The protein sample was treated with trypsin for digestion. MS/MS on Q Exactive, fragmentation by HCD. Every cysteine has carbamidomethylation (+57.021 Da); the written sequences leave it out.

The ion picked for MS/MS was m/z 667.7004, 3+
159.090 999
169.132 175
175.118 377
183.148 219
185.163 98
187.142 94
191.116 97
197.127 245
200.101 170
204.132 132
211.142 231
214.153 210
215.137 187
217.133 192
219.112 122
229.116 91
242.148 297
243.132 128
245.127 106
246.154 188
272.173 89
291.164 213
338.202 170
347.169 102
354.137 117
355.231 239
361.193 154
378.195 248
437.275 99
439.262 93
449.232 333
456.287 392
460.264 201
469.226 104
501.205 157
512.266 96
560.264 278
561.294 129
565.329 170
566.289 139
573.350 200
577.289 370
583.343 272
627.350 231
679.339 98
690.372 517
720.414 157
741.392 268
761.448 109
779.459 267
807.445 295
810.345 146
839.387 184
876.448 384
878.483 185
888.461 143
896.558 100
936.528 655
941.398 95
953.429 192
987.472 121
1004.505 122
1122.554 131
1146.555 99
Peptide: QILVEPVFAQWIQASSGK 0.99
Mods: none; Cleavages seen: 12 of 17; Measured neutral mass: 2000.079 Da
Peaks accounted for: 159.09 [W immonium], 690.37 [y7], 876.45 [y8], 577.29 [y6], 449.23 [y5], 242.15 [b2], 560.26 [y6-NH3], 583.34 [b5], 779.46 [b7], 378.20 [y4], 197.13 [internal PV], 355.23 [b3], 291.16 [y3], 214.15 [a2], 169.13 [internal PV-CO], 200.10 [internal AQ], 338.20 [b3-NH3], 565.33 [b5-H2O], 204.13 [y2], 219.11 [internal FA], 1004.51 [y9], 987.47 [y9-NH3], 761.45 [b7-H2O], 347.17 [internal FAQ], 437.28 [b4-NH3], 191.12 [internal FA-CO], 229.12 [internal VE]